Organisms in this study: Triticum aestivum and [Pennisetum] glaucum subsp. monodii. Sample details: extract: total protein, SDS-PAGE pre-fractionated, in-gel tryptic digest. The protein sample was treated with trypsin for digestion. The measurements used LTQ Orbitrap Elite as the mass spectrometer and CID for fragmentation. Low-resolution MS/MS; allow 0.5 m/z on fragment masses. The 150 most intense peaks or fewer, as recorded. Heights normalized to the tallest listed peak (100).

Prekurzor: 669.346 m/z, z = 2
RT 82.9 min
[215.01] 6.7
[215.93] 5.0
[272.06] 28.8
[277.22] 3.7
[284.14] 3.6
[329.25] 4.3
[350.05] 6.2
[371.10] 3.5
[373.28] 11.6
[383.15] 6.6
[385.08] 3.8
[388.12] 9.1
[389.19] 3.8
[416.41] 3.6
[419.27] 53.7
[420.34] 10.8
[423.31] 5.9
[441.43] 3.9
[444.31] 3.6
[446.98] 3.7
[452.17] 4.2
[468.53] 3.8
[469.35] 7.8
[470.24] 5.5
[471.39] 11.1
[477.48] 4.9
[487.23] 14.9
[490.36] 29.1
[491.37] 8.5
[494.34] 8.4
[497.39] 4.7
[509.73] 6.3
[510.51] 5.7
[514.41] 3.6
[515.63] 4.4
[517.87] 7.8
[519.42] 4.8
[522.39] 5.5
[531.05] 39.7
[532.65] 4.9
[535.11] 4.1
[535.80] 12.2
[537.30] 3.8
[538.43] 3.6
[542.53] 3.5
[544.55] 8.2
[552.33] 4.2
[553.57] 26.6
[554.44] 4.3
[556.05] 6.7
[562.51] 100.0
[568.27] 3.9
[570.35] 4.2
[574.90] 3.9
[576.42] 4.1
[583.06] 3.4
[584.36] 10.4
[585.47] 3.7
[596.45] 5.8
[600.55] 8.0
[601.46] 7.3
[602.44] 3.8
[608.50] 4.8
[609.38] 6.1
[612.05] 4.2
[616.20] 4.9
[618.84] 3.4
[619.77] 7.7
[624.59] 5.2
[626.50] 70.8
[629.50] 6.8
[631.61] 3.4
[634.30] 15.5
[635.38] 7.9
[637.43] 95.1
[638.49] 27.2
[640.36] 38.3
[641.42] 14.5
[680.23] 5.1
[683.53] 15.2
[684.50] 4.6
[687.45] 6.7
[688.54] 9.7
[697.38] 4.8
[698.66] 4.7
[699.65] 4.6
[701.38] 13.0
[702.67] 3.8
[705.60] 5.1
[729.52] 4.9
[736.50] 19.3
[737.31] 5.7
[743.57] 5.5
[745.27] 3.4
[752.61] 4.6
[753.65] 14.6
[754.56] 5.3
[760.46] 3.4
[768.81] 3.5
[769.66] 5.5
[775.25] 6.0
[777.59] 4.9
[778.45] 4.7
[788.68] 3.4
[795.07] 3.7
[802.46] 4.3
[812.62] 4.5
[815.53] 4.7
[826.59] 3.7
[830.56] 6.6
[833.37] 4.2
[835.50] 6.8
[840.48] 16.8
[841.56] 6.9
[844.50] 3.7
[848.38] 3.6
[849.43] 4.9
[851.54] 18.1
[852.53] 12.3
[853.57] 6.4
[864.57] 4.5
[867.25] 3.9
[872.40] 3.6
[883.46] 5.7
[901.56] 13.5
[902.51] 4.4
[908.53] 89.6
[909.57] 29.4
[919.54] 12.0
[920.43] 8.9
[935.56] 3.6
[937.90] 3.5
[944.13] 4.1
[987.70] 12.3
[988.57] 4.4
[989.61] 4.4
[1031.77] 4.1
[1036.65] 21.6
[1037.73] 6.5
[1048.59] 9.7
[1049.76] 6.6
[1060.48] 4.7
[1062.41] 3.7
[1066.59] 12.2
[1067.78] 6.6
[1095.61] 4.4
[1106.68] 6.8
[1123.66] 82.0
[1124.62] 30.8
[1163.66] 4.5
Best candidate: TISQGDVFAFPR
Match confidence: 0.99
Formula: C61H92N16O18
Theoretical neutral mass: 1336.6776 Da
Cleavages seen: 10 of 11
Precursor neutral mass: 1336.677 Da
What each peak is:
m/z 562.51: y10++
m/z 637.43: y5
m/z 908.53: y8
m/z 1123.66: y10
m/z 419.27: y3
m/z 1124.62: y10 isotope
m/z 909.57: y8 isotope
m/z 490.36: y4
m/z 638.49: y5 isotope
m/z 1036.65: y9
m/z 736.50: y6
m/z 851.54: y7
m/z 487.23: b5
m/z 901.56: b9-H2O
m/z 701.38: b7
m/z 852.53: y7 isotope
m/z 1066.59: b10
m/z 919.54: b9
m/z 420.34: y3 isotope
m/z 584.36: b6-H2O
m/z 1048.59: b10-H2O
m/z 920.43: b9 isotope
m/z 491.37: y4 isotope
m/z 469.35: b5-H2O
m/z 1067.78: b10 isotope
m/z 1049.76: b10-H2O isotope
m/z 1037.73: y9 isotope
m/z 737.31: y6 isotope
m/z 1163.66: b11
m/z 585.47: b6-H2O isotope